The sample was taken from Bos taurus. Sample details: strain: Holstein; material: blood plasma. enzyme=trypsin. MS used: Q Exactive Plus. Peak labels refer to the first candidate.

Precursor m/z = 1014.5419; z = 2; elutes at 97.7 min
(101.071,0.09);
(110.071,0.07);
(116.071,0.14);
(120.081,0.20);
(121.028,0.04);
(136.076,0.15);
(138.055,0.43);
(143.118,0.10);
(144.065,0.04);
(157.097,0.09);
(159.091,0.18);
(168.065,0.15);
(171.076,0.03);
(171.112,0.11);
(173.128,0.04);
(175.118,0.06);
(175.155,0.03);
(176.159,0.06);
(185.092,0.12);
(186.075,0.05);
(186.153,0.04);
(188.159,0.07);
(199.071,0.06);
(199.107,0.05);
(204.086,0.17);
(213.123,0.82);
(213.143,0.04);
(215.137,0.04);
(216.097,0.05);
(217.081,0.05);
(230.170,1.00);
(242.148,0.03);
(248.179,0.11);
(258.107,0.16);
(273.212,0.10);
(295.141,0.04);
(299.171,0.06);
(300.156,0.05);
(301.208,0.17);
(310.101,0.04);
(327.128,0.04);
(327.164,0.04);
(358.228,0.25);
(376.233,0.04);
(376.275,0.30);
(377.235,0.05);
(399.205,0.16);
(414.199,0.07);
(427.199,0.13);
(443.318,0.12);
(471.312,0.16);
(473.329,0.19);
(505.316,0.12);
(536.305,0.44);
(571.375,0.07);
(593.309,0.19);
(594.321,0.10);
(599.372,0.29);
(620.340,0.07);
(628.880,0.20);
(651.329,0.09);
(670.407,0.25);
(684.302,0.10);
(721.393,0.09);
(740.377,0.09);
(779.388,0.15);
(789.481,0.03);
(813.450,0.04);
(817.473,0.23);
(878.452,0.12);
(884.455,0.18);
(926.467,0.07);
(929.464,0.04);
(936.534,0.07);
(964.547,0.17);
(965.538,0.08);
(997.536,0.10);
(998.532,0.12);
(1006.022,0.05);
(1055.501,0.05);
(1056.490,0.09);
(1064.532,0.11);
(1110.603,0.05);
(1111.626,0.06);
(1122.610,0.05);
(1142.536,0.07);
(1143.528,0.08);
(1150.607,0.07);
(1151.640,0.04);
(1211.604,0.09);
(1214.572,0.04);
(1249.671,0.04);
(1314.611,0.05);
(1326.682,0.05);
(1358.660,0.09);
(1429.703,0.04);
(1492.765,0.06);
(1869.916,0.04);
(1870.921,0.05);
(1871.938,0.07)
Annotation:
Q immonium	101.071
F immonium	120.081
W immonium	159.091
intact tag	230.170
a1	273.212
internal GLQ	299.171
b1	301.208
b2	358.228
y1	376.275
a3	443.318
b3	471.312
y2	536.305
a4	571.375
b4	599.372
y3	651.329
b5	670.407
y4	779.388
a6	789.481
b6	817.473
y5	878.452
b7	964.547
prec-NH3++	1006.022
y6	1064.532
b8	1150.607
y7	1211.604
b9	1249.671
y8	1358.660
y9	1429.703
b11	1492.765
Possible identities:
* [TMT6plex]-AGLQAFFWVQDC[Carbamidomethyl]K[TMT6plex] (confidence 0.99)
Modified residues: a TMT 6/10/11-plex tag on the N-terminus, carbamidomethylation on C12 and a TMT 6/10/11-plex tag on K13
Elemental formula: C89[13C]8H144N20[15N]2O23S
Theoretical neutral mass: 2027.0704 Da
Matched intensity: 43%
Bonds covered: 12 of 12
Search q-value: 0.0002
Taxon: Bos taurus
Neutral mass: 2027.069 Da
Residues whose order the peaks leave open: none